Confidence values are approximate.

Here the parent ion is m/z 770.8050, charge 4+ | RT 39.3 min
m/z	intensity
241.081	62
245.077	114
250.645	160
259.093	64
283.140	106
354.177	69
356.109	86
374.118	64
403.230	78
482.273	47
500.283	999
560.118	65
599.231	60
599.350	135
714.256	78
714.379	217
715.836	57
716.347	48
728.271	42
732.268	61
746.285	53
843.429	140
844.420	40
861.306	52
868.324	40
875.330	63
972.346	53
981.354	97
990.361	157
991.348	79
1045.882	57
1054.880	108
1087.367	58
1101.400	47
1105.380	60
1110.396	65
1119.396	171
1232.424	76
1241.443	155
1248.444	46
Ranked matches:
  EDKDEDEEDEEDKEEDEEEDVPGQAK: 0.90
Mods: none
Chemical formula: C121H182N30O64
Precursor mass error: -0.0 ppm
From protein: Calreticulin (CALR, P27797)
Location: 389-414
Measured neutral mass: 3079.191 Da
Order taken from the database: E1-D2, K3-D6, E10-E14, E15-E17, G23-K26
Fragment annotation: 241.081 = int(EE-H2O); 245.077 = b2; 250.645 = y5++; 259.093 = int(EE); 283.140 = int(PGQ); 354.177 = int(PGQA); 356.109 = int(EDE-H2O); 374.118 = int(EDE); 403.230 = y4; 500.283 = y5; 599.231 = b5-H2O; 599.350 = y6; 714.256 = b6-H2O; 714.379 = y7; 732.268 = b6; 843.429 = y8; 861.306 = b7; 868.324 = b14++; 972.346 = b8-H2O; 981.354 = b16-H2O++; 990.361 = b8; 1054.880 = b17++; 1087.367 = b9-H2O; 1105.380 = b9; 1110.396 = b18-H2O++; 1119.396 = b18++; 1232.424 = b20-H2O++

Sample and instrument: The origin of the sample is Homo sapiens. Experimental condition: strain: NB4; material: cells; medium: RPMI-1640; method: label-free nanoLC-MS/MS, Q Exactive, Top10 HCD. These are HCD spectra.